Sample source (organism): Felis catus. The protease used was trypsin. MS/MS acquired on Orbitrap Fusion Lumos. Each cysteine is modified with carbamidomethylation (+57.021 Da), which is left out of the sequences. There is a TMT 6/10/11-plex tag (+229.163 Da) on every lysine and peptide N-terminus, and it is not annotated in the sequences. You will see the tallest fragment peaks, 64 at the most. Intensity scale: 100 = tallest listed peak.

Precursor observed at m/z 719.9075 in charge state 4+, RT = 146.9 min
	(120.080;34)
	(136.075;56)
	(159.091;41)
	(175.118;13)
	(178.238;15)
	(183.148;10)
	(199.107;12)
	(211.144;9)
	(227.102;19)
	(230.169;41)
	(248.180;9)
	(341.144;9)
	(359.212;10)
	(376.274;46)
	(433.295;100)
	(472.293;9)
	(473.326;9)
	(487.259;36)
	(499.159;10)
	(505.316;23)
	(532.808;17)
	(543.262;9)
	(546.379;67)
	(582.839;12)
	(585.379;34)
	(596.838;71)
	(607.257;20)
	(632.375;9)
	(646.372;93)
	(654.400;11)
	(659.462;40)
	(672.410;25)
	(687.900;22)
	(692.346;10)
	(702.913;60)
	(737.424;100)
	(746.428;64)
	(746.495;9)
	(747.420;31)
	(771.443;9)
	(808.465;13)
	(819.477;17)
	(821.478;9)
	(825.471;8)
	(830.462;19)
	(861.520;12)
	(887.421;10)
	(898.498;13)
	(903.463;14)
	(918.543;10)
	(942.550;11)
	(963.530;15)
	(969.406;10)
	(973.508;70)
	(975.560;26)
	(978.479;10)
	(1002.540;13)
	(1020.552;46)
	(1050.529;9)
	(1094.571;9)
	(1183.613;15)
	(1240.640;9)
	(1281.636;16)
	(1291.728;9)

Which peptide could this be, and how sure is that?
{"KENAYQVISWLLPENQEK": "99%"}

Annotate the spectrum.
Y immonium 136.075, W immonium 159.091, internal LP-CO 183.148, internal PE-CO 199.107, internal LP 211.144, internal PE 227.102, intact tag 230.169, internal PEN 341.144, y1 376.274, y6^2 487.259, y2 505.316, b5^2 532.808, b6^2 596.838, b7^2 646.372, b8^2 702.913, b9-H2O^2 737.424, b9^2 746.428, y4 747.420, b10-H2O^2 830.462, y13-NH3^2 898.498, y6 973.508, b7 1291.728

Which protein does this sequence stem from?
glucuronosyltransferase (UGT3A2, A0ABI7Y1P7), residues 68 to 85.

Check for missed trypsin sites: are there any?
Cleavage did not occur after K1; the total is 1.

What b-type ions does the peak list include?
b5, b6, b7, b8 and b9.

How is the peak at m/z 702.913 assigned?
That peak, m/z 702.913, is b8^2: the first 8 residues (KENAYQVI), charge 2+.